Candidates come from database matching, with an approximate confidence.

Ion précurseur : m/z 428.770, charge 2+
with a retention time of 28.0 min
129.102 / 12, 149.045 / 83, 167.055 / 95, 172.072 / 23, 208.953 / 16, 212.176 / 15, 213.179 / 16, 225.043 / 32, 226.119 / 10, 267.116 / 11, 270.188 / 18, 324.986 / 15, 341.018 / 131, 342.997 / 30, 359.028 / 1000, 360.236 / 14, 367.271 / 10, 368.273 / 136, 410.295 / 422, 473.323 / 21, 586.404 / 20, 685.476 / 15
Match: GNVLKGLR
How sure: good, 90%
Modifications: none
Formula: C37H69N13O10
Calculated mass: 855.5290 Da
Matched intensity: 4%
Cleavages seen: 3 of 7
Protein: Zinc finger protein 105 (Zfp105, G3X9I0)
Location: 158-165
Precursor neutral mass: 855.525 Da
Order taken from the database: G1-N2, K5-R8
Peak annotations: 473.32 y4, 586.40 y5, 685.48 y6, 172.07 b2

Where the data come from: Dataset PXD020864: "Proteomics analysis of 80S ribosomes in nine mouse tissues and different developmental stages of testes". The biological source of the sample is Mus musculus. Conditions of this sample: material: liver; time: adult; extract: 80S ribosome (monosome) proteins. Enzymatic digestion was performed using trypsin. The measurements used Orbitrap Fusion Lumos as the mass spectrometer and HCD for fragmentation.